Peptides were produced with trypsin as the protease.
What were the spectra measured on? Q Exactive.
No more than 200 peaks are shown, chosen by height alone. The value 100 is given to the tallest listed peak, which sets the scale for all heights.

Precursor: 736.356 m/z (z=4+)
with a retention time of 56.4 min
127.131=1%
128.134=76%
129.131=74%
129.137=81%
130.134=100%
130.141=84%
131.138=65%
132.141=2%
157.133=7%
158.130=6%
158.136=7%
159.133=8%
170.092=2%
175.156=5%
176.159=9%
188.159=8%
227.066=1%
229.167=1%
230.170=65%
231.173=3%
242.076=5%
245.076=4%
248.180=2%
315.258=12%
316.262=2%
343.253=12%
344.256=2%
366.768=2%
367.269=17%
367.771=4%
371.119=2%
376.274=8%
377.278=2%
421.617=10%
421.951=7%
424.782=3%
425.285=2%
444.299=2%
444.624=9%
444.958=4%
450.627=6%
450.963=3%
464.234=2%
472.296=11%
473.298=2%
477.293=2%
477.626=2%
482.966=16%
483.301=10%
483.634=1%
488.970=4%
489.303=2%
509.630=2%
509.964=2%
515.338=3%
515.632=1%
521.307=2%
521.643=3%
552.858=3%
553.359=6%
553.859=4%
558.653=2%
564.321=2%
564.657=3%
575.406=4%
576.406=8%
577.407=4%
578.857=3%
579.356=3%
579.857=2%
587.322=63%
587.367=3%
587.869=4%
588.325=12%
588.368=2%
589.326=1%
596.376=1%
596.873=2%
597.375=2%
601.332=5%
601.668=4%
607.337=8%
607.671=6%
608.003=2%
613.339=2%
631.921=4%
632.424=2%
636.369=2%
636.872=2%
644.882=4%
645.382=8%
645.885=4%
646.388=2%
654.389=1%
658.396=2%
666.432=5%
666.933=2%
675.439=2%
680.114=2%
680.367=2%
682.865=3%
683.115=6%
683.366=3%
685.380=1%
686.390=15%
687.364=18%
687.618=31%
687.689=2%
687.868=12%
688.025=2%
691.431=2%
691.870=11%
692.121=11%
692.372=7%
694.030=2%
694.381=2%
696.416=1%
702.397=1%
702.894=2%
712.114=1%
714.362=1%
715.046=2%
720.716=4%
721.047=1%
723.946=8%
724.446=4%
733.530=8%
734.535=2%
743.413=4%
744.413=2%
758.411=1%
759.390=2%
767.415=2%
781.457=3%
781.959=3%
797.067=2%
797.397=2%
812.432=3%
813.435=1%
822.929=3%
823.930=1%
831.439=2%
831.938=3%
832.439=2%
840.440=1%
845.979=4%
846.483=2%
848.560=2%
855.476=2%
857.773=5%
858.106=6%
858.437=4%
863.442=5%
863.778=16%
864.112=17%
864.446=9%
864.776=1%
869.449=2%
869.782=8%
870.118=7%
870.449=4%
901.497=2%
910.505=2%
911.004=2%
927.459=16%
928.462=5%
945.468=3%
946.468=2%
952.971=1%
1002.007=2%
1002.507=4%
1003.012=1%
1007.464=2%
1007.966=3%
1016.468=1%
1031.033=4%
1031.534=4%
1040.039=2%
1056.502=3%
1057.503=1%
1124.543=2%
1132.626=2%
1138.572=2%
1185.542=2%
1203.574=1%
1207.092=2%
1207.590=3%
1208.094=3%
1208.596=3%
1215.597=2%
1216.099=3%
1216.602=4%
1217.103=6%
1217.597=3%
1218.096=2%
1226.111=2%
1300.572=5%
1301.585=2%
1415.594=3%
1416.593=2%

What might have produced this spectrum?
[TMT6plex]-IEDVGS[Phospho]DEEDDS[Phospho]GK[TMT6plex]DK[TMT6plex]K[TMT6plex] (0.99)

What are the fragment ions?
376.274 -> y_1 | 733.530 -> y_2 | 367.269 -> y_2²⁺ | 848.560 -> y_3 | 424.782 -> y_3²⁺ | 631.921 -> y_5²⁺ | 421.617 -> y_5³⁺ | 1300.572 -> y_16²⁺ | 343.253 -> b_1 | 472.296 -> b_2 | 587.322 -> b_3 | 686.390 -> b_4 | 743.413 -> b_5 | 666.432 -> y_6-H3PO4²⁺ | 723.946 -> y_7-H3PO4²⁺ | 781.457 -> y_8-H3PO4²⁺ | 845.979 -> y_9-H3PO4²⁺ | 910.505 -> y_10-H3PO4²⁺ | 812.432 -> b_6-H3PO4 | 927.459 -> b_7-H3PO4 | 1056.502 -> b_8-H3PO4 | 1185.542 -> b_9-H3PO4 | 1415.594 -> b_11-H3PO4 | 315.258 -> a_1 | 444.299 -> a_2 | 658.396 -> a_4 | 230.170 -> intact tag | 127.131 -> reporter | 128.134 -> reporter | 129.131 -> reporter | 129.137 -> reporter | 130.134 -> reporter | 130.141 -> reporter | 131.138 -> reporter | 132.141 -> reporter+i | 231.173 -> intact tag+i | 316.262 -> a_1+i | 344.256 -> b_1+i | 367.771 -> y_2²⁺+i | 377.278 -> y_1+i | 421.951 -> y_5³⁺+i | 425.285 -> y_3²⁺+i | 473.298 -> b_2+i | 588.325 -> b_3+i | 589.326 -> b_3+2i | 632.424 -> y_5²⁺+i | 666.933 -> y_6-H3PO4²⁺+i | 724.446 -> y_7-H3PO4²⁺+i | 734.535 -> y_2+i | 744.413 -> b_5+i | 781.959 -> y_8-H3PO4²⁺+i | 813.435 -> b_6-H3PO4+i | 846.483 -> y_9-H3PO4²⁺+i | 911.004 -> y_10-H3PO4²⁺+i | 928.462 -> b_7-H3PO4+i | 1057.503 -> b_8-H3PO4+i | 1416.593 -> b_11-H3PO4+i

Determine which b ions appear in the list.
b1, b2, b3, b4 and b5.